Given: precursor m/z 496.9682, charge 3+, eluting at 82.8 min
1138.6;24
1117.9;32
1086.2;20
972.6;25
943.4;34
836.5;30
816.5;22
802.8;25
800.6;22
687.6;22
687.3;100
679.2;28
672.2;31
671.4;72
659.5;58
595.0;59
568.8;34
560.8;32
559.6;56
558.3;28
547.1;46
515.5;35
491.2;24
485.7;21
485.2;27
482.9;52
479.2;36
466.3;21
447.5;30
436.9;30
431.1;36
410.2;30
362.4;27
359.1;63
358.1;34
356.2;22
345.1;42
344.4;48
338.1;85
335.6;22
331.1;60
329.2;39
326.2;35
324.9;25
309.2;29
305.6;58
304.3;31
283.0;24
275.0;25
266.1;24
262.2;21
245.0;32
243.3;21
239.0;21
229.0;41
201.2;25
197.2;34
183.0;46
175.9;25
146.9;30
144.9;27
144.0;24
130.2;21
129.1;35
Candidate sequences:
- QATAFGLLKAILSR	99%
PTMs: none
Formula: C68H117N19O18
Monoisotopic mass: 1487.8824 Da
Explained intensity: 22%
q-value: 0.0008
Source protein: Small subunit processome component 20 homolog (UTP20, O75691)
Position in protein: 2221-2234
Organism: Homo sapiens
Residues the ladder does not order: Q1-T3, K9-L12, S13-R14
Marked peaks:
1138.6;24 [?]
1117.9;32 [y10]
1086.2;20 [?]
972.6;25 [?]
943.4;34 [?]
836.5;30 [?]
816.5;22 [?]
802.8;25 [?]
800.6;22 [y7]
687.6;22 [?]
687.3;100 [y6]
679.2;28 [?]
672.2;31 [?]
671.4;72 [?]
659.5;58 [?]
595.0;59 [y11++]
568.8;34 [?]
560.8;32 [?]
559.6;56 [y10++ or y5]
558.3;28 [b6-H2O or b11++]
547.1;46 [?]
515.5;35 [?]
491.2;24 [?]
485.7;21 [y9++]
485.2;27 [?]
482.9;52 [?]
479.2;36 [?]
466.3;21 [?]
447.5;30 [?]
436.9;30 [?]
431.1;36 [?]
410.2;30 [?]
362.4;27 [?]
359.1;63 [?]
358.1;34 [?]
356.2;22 [?]
345.1;42 [b7++]
344.4;48 [y6++]
338.1;85 [?]
335.6;22 [?]
331.1;60 [?]
329.2;39 [?]
326.2;35 [?]
324.9;25 [?]
309.2;29 [?]
305.6;58 [y8+++]
304.3;31 [?]
283.0;24 [?]
275.0;25 [?]
266.1;24 [?]
262.2;21 [y2]
245.0;32 [?]
243.3;21 [?]
239.0;21 [?]
229.0;41 [?]
201.2;25 [?]
197.2;34 [?]
183.0;46 [?]
175.9;25 [?]
146.9;30 [?]
144.9;27 [?]
144.0;24 [?]
130.2;21 [?]
129.1;35 [?]

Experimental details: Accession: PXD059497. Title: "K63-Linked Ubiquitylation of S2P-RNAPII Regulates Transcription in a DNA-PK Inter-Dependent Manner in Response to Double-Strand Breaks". The sample was obtained from Homo sapiens. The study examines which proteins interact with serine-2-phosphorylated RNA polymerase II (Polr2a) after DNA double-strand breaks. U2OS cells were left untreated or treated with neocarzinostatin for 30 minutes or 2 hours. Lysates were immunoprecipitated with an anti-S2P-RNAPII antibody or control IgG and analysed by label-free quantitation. Sample conditions: strain: U2OS; material: cell lysate immunoprecipitate; treatment: neocarzinostatin; time: 2 h; antibody: S2P-RNAPII; extract: immunoprecipitation, on-bead digestion. enzyme=trypsin. Recorded with HCD fragmentation (instrument: Orbitrap Fusion Lumos). Fragment tolerance: 0.5 m/z.